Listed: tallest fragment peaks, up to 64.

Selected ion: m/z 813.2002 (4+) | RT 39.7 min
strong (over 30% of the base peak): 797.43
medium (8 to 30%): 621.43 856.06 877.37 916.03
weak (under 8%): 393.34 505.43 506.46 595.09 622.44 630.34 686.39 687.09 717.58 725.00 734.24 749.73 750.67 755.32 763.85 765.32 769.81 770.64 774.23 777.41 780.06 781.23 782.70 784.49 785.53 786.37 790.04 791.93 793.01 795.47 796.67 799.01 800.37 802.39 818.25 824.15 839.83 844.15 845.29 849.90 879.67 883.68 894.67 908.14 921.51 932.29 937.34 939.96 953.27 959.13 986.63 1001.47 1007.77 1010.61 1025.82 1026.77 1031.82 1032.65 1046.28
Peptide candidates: {"(+229.16)-YLDIPK(+229.16)M(+15.99)LDAEDIVNTARPDEK(+229.16)": "99%"}
Chemical formula: C135[13C]12H240N31[15N]3O45S
Calculated mass: 3248.7571 Da
Explained intensity: 19%
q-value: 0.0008
Neutral mass: 3248.772 Da
Order not shown by the fragments: Y1-D3, I4-K6, M7-D9, A10-D12, I13-D20, E21-K22
Marked peaks: {"y2": 505.43, "b3": 621.43, "b3 M+1": 622.44, "y13++": 844.15, "y19+++": 877.37, "b20+++": 916.03, "b12++": 939.96, "y16++": 1031.82}

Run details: Sample organism: Homo sapiens. Protease used: trypsin. Data were collected with CID fragmentation on Orbitrap Fusion Lumos. Expect fragment mass errors of up to 0.5 m/z.